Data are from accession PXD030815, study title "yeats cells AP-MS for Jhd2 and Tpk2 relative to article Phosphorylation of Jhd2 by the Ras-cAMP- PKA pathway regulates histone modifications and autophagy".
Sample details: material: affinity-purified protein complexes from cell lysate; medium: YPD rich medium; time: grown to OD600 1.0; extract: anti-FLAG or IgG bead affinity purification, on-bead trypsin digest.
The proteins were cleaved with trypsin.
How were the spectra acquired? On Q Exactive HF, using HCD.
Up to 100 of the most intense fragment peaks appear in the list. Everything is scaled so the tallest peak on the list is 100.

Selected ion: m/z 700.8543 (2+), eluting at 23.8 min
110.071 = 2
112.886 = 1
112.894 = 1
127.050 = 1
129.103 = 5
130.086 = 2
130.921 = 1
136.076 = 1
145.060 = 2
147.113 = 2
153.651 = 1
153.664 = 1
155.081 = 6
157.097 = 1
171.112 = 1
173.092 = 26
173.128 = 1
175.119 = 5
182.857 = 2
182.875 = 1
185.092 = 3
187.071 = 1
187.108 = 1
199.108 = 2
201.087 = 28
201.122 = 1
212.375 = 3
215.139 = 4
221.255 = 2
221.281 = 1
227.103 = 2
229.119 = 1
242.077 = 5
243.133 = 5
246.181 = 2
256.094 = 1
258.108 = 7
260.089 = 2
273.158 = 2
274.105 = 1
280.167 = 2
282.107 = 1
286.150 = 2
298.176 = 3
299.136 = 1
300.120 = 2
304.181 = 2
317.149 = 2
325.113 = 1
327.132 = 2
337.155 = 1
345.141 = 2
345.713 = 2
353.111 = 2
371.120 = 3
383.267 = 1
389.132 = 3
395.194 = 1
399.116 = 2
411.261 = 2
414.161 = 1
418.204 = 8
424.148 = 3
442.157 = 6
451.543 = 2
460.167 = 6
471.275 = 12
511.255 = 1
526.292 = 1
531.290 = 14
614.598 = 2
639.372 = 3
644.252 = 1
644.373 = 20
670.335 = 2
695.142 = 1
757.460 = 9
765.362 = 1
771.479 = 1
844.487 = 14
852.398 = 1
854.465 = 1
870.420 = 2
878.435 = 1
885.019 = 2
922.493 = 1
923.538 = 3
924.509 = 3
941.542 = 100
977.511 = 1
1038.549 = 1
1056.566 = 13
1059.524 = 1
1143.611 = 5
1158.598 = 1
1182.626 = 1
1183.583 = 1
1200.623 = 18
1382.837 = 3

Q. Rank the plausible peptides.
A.
- AEGSDPSLLLDQR (99%)

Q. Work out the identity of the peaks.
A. internal GS-H2O at 127.05, internal GS at 145.06, internal PS-CO at 157.10, a2 at 173.09, internal SL-CO at 173.13, y1 at 175.12, internal PS at 185.09, internal EG at 187.07, b2 at 201.09, internal SL at 201.12, internal LD at 229.12, internal GSD-H2O at 242.08, internal EGS-H2O at 256.09, b3 at 258.11, internal GSD at 260.09, internal EGS at 274.11, internal PSL-H2O at 280.17, internal SDP-H2O at 282.11, y2-NH3 at 286.15, internal PSL at 298.18, internal SDP at 300.12, b4-H2O at 327.13, b4 at 345.14, internal EGSD at 389.13, internal PSLL at 411.26, y3 at 418.20, b5-H2O at 442.16, b5 at 460.17, y8²⁺ at 471.28, y4 at 531.29, internal PSLLLD at 639.37, b7 at 644.25, y5 at 644.37, y6 at 757.46, y7 at 844.49, b9 at 870.42, y8-H2O at 923.54, y8-NH3 at 924.51, y8 at 941.54, y9-H2O at 1038.55, y9 at 1056.57, y11 at 1200.62

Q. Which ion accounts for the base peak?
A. Peak m/z 941.542 -> y8: the last 8 residues (PSLLLDQR), charge 1+.

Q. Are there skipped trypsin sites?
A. Count: 0.

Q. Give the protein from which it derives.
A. Asparagine--tRNA ligase, cytoplasmic (DED81, P38707), residues 226 to 238.

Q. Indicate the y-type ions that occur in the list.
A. y1, y3, y4, y5, y6, y7, y8, y9 and y11.